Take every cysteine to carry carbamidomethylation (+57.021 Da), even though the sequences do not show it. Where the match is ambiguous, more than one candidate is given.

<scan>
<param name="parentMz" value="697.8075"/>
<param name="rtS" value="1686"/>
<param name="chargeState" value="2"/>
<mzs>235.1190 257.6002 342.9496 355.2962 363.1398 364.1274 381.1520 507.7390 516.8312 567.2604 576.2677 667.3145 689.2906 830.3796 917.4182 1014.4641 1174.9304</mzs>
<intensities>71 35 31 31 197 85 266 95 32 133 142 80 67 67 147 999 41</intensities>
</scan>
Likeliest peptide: NEHPSYGYSGQR
Probability: 90%
Modifications: none
Chemical formula: C59H83N19O21
Calculated mass: 1393.6011 Da
Matched intensity: 93%
Bonds covered: 5 of 11
Organism: Hypsibius exemplaris
Peak identities:
m/z 667.3145: y6
m/z 830.3796: y7
m/z 917.4182: y8
m/z 1014.4641: y9
m/z 507.7390: y9++
m/z 576.2677: y10++
m/z 381.1520: b3
m/z 567.2604: y10-H2O++
m/z 363.1398: b3-H2O
m/z 364.1274: b3-NH3
m/z 689.2906: precursor-NH3++
m/z 235.1190: internal HP

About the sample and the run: The study covers Ramazzottius varieornatus and Hypsibius exemplaris. The sample: material: storage cells; treatment: starved 48 h. Proteins were cut into peptides with trypsin. The mass spectrometer used was Orbitrap Exploris 480, with HCD as the fragmentation method.